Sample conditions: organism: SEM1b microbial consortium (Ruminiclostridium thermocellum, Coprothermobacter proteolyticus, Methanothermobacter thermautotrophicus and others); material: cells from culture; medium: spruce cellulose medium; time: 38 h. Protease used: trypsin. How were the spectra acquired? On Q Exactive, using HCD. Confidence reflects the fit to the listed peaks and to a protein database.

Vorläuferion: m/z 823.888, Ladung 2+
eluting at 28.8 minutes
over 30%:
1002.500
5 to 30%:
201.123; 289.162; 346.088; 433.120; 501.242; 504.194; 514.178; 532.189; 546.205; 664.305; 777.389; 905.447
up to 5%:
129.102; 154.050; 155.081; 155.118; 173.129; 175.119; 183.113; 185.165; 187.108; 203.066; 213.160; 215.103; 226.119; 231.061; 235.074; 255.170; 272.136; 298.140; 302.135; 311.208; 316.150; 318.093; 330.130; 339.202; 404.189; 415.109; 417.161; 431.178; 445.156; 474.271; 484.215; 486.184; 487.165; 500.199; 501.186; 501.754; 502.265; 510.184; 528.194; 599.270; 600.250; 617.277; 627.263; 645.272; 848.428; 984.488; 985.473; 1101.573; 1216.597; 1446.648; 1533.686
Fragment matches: 175.12 = y1 | 289.16 = y2 | 404.19 = y3 | 501.24 = y4 | 664.31 = y5 | 777.39 = y6 | 848.43 = y7 | 905.45 = y8 | 1002.50 = y9 | 501.75 = y9²⁺ | 1101.57 = y10 | 1216.60 = y11 | 1446.65 = y13 | 1533.69 = y14 | 201.12 = b2 | 316.15 = b3 | 431.18 = b4 | 546.21 = b5 | 645.27 = b6 | 272.14 = y2-NH3 | 484.22 = y4-NH3 | 984.49 = y9-H2O | 985.47 = y9-NH3 | 183.11 = b2-H2O | 298.14 = b3-H2O | 528.19 = b5-H2O | 627.26 = b6-H2O | 173.13 = a2 | 617.28 = a6 | 155.08 = int. PG | 187.11 = int. DV-CO | 203.07 = int. SD | 215.10 = int. DV | 226.12 = int. PGA | 231.06 = int. DD | 318.09 = int. SDD | 330.13 = int. DDV | 339.20 = int. PGAL | 346.09 = int. DDD | 433.12 = int. SDDD | 445.16 = int. DDDV | 502.27 = int. PGALY
Best hit: ISDDDVPGALYPDNR - 0.99
Modifications: none; Chemical formula: C70H107N19O27; Calculated mass: 1645.7584 Da; Share of listed intensity explained: 82%; Cleavages seen: 14 of 14; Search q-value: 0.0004; Protein's organism: Thermoclostridium stercorarium